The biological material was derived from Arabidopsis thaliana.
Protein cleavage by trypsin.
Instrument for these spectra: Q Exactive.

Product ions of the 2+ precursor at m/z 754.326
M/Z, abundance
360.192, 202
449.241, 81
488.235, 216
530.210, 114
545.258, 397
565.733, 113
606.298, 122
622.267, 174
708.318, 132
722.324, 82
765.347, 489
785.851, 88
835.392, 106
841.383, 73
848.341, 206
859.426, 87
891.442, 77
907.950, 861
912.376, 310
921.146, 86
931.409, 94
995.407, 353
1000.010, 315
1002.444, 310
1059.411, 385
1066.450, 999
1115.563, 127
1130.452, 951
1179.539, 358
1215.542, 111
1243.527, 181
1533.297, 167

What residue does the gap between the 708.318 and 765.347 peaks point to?
Taking the difference yields 57.029, in agreement with glycine (G), residue mass 57.021.

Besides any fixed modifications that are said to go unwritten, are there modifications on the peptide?
Yes - oxidation on M5 and oxidation on M6.

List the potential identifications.
#1 YTIAM[Oxidation]M[Oxidation]GYGPEDK [confident, 99%]

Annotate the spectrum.
360.19	b3-H2O
449.24	b4
488.24	y4
530.21	y9++
545.26	y5
565.73	y10++
622.27	y11++
708.32	y6
722.32	prec-CH4SO++
765.35	y7
912.38	y8
995.41	y9-CH4SO
1059.41	y9
1066.45	y10-CH4SO
1130.45	y10
1179.54	y11-CH4SO
1243.53	y11

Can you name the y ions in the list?
y4, y5, y6, y7, y8, y9, y10 and y11.